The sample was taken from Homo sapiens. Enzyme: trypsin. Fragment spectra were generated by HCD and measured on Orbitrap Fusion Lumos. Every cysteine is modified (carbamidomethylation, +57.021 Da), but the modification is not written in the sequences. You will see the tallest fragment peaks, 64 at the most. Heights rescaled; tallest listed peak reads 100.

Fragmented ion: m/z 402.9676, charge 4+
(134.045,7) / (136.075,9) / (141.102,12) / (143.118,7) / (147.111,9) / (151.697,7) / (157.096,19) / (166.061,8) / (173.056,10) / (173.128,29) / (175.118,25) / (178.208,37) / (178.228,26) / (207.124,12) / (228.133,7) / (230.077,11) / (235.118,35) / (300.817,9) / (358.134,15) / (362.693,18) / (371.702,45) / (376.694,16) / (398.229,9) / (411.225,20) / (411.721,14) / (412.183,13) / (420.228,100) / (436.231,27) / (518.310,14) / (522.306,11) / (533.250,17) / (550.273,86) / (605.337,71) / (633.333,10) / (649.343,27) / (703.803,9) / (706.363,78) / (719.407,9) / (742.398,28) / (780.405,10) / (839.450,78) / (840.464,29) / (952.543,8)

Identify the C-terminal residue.
R, arginine.

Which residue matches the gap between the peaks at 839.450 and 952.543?
The difference is 113.093, which corresponds to leucine or isoleucine (L/I), residue mass 113.084.

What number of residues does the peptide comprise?
15 residues in total.

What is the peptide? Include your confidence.
GAVDGGLSIPHSTK(+114.04)R [very strong, 99%]

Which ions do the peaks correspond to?
m/z 173.056: internal-DG
m/z 175.118: y1
m/z 207.124: internal-PH-CO
m/z 228.133: b3
m/z 230.077: internal-DGG
m/z 235.118: internal-PH
m/z 362.693: y5-H2O²⁺
m/z 371.702: y5²⁺
m/z 411.225: y6-H2O²⁺
m/z 420.228: y6²⁺
m/z 518.310: y3
m/z 605.337: y4
m/z 742.398: y5
m/z 839.450: y6
m/z 952.543: y7

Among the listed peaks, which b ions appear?
b3.

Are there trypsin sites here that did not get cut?
No.

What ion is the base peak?
The ion at m/z 420.228 is y6²⁺, corresponding to the last 6 residues (PHSTKR), charge 2+.

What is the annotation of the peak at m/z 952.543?
For m/z 952.543, the assignment is y7: the last 7 residues (IPHSTKR), charge 1+.